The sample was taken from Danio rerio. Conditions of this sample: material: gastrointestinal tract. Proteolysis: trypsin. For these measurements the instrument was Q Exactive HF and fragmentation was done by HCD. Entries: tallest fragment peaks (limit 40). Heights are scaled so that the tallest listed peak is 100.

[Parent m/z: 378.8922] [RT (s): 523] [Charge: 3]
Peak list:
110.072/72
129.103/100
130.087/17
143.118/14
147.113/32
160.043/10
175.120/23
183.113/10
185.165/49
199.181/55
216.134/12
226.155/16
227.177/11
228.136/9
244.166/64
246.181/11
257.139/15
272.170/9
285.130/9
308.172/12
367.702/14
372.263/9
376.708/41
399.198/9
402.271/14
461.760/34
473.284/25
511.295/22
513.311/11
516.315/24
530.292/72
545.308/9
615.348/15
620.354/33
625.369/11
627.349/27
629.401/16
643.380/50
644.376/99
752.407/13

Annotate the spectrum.
147.11 (y1 +K) | 244.17 (y2 +P) | 372.26 (y3 +K) | 615.35 (y5 +QD) | 752.41 (y6 +H) | 376.71 (y6^2+) | 461.76 (y8^2+ +GL) | 511.30 (y9^2+ +V) | 129.10 (y1-18) | 130.09 (y1-17) | 226.16 (y2-18) | 367.70 (y6-18^2+) | 185.17 (a2) | 308.17 (GLH internal) | 110.07 (imm. H)

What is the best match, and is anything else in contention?
LVGLHQDKPK [confident]

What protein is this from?
von Willebrand factor A domain-containing protein 7 isoform X1 (LOC103910192, A0AC58J0L9), residues 315 to 324 (other genes whose proteins hold it: 1).